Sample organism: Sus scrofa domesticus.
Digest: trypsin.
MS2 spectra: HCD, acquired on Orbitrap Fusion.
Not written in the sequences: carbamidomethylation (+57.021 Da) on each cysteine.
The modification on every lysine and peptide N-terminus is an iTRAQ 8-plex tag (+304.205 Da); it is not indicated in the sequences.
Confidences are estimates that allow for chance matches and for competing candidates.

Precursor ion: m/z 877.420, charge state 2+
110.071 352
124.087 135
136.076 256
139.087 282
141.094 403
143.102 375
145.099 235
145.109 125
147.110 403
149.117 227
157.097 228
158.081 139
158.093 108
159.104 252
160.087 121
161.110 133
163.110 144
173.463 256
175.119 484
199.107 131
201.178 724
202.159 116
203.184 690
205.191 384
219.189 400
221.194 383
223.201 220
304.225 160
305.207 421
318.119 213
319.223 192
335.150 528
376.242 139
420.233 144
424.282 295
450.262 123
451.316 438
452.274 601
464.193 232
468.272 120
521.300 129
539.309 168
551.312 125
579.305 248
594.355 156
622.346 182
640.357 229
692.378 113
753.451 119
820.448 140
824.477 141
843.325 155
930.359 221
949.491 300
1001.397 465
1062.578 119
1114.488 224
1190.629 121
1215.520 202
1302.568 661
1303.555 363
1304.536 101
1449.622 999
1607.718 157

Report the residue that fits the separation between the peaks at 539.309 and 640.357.
The gap comes to 101.048. The residue that fits is threonine (T), residue mass 101.048.

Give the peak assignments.
Y immonium 136.076; y1-NH3 158.093; y1 175.119; y2-NH3 318.119; y2 335.150; a1 424.282; b1 452.274; y3 464.193; b2-H2O 521.300; b2 539.309; b3-H2O 622.346; b3 640.357; b4 753.451; b5 824.477; y6 843.325; y7 930.359; y8 1001.397; y9 1114.488; y10 1215.520; y11 1302.568

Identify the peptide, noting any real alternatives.
1. FSTIASSYEECR (0.99)

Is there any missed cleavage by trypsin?
No.

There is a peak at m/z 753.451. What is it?
You are looking at b4 at m/z 753.451, which corresponds to the first 4 residues (FSTI), charge 1+.

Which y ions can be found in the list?
y1, y2, y3, y6, y7, y8, y9, y10 and y11.